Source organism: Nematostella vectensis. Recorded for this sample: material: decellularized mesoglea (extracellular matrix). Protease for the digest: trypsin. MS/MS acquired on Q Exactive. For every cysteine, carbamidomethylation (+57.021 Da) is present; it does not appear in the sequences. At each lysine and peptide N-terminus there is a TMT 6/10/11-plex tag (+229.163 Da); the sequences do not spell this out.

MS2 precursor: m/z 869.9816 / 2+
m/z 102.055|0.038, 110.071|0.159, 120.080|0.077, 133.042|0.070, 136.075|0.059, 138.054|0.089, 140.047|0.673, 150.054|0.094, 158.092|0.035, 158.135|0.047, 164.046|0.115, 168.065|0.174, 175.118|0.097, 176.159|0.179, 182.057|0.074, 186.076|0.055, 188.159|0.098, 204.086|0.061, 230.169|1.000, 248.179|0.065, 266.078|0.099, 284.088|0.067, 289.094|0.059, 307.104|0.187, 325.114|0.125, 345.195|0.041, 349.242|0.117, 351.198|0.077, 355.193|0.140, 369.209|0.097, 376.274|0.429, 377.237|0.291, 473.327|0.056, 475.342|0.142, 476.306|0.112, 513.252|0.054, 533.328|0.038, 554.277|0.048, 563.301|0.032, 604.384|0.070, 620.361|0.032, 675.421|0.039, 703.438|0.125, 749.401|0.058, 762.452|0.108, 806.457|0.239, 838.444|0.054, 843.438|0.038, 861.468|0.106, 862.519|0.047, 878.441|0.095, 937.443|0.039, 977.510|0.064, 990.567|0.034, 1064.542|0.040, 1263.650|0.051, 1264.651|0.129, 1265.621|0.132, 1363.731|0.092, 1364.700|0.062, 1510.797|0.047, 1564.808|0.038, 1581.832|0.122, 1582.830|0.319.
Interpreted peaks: 376.274 = y1 +K, 475.342 = y2 +V, 604.384 = y3 +E, 675.421 = y4 +A, 762.452 = y5 +S, 990.567 = y7 +EV, 1263.650 = y10 +GSE, 377.237 = b1 +F, 476.306 = b2 +V, 533.328 = b3 +G, 620.361 = b4 +S, 749.401 = b5 +E, 878.441 = b6 +E, 977.510 = b7 +V, 1064.542 = b8 +S, 349.242 = a1, 861.468 = p-NH3(2+), 102.055 = immonium E, 120.080 = immonium F, 230.169 = whole tag
Match: FVGSEEVSAEVK
Match confidence: firm
Modifications: only the fixed ones | Molecular formula: C72[13C]8H129N15[15N]2O25 | Calculated mass: 1737.9555 Da | Cleavages seen: 11 of 11 | Protein match: Paired amphipathic helix protein Sin3a (NEMVEDRAFT_v1g104010, A7S4D8) | Position in protein: 991-1002